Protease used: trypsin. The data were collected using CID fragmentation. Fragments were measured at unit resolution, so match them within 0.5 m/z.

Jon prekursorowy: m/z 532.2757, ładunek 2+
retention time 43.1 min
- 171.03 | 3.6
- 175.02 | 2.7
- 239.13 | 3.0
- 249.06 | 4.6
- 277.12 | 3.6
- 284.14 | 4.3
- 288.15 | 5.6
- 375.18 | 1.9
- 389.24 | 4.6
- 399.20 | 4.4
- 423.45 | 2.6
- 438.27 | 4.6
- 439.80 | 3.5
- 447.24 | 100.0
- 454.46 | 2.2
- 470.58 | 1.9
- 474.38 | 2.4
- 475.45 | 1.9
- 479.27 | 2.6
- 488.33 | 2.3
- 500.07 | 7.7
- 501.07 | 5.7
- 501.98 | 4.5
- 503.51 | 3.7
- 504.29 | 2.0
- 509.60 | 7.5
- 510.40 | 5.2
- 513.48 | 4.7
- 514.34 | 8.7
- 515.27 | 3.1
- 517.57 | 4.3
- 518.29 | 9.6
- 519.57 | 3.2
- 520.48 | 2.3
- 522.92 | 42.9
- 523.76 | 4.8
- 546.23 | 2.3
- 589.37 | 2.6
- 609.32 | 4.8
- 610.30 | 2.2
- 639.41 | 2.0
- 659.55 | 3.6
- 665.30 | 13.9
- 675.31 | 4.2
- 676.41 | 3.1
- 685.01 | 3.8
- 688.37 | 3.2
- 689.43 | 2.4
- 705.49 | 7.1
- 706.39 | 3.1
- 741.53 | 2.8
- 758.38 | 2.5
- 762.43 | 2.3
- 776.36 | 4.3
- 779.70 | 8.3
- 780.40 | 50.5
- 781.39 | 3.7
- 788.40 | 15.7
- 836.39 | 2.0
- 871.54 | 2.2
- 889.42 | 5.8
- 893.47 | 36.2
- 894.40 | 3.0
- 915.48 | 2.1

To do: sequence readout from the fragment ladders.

The precursor, m/z 532.2757 with charge state 2+, has neutral mass 1062.537 Da.

y series (read from the C-terminus; start 19.018, water plus a proton):
y1 175.02: +156.00 = R
y2 288.15: +113.13 = L/I
y3 389.24: +101.09 = T
y4 518.29: +129.05 = E
y5 665.30: +147.01 = a mass that would fit F, or M(+15.99)
y6 780.40: +115.10 = D
y7 893.47: +113.07 = L/I
Delta (MH+ - last y): 170.07 = tentatively A + V, or G + L/I, order unknown

Start at 1.007 (a proton) and follow the b series from the N-terminus:
b2 171.03: +170.02 = tentatively A + V, or G + L/I, order unknown
b3 284.14: +113.11 = L/I
b4 399.20: +115.06 = D
b5 546.23: +147.03 = a mass that would fit F, or M(+15.99)
b6 675.31: +129.08 = E
b7 776.36: +101.05 = T
b8 889.42: +113.06 = L/I
From the final b ion to the full peptide (MH+, water subtracted): 156.11 = R

The steps fix [170.02 Da]LD[147.03 Da]ETLR, where a mass stands for residues that they leave open. Read L as L or I.

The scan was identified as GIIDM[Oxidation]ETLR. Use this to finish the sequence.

The gap of 170.02 is GI, calculated 170.106.
The gap of 147.03 is M[Oxidation], calculated 147.035.
The peptide's calculated mass is 1062.538 Da.

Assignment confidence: near certain
Fragment ions:
175.02	y1 +R
288.15	y2 +L
389.24	y3 +T
518.29	y4 +E
665.30	y5 +M[Oxidation]
780.40	y6 +D
893.47	y7 +I
447.24	y7 2+
171.03	b2 +GI
284.14	b3 +I
399.20	b4 +D
546.23	b5 +M[Oxidation]
675.31	b6 +E
776.36	b7 +T
889.42	b8 +L
758.38	b7-H2O
522.92	prec-H2O 2+
781.39	y6 iso1
894.40	y7 iso1